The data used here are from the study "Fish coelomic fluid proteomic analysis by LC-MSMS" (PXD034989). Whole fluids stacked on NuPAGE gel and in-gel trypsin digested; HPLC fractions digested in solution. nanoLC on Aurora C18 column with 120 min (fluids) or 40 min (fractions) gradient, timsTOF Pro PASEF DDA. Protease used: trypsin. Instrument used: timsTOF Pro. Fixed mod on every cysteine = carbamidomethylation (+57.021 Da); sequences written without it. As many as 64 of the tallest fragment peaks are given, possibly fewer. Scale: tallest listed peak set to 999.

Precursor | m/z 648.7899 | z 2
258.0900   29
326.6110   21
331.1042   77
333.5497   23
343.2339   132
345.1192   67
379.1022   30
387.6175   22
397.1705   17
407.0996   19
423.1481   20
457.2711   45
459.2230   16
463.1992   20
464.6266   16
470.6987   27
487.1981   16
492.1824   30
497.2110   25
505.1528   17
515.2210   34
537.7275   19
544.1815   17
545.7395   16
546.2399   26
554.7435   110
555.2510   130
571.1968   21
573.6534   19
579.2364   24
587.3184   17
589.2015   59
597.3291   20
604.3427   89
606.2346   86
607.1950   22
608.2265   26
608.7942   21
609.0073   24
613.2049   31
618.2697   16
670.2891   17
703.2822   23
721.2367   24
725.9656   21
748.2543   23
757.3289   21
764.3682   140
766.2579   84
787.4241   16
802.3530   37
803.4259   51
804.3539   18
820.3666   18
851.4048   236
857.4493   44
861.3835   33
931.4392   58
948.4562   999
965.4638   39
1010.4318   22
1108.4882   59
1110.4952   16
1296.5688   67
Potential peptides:
  STCPSCFNPVK (confidence 99%)
Calculated monoisotopic mass: 1295.5638 Da | Share of listed intensity explained: 64% | Bonds covered: 7 of 10 | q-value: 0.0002 | Neutral mass: 1295.565 Da | Residues whose order the peaks leave open: S1-T2, P9-K11
What each peak is:
258.0900,internal CP
331.1042,b3-H2O
343.2339,y3
345.1192,internal CPS
457.2711,y4
505.1528,internal CPSC
545.7395,y9-H2O^2+
546.2399,y9-NH3^2+
554.7435,y9^2+
587.3184,y5-NH3
604.3427,y5
606.2346,internal PSCFN
703.2822,internal PSCFNP
764.3682,y6
851.4048,y7
931.4392,y8-NH3
948.4562,y8
1108.4882,y9
1296.5688,precursor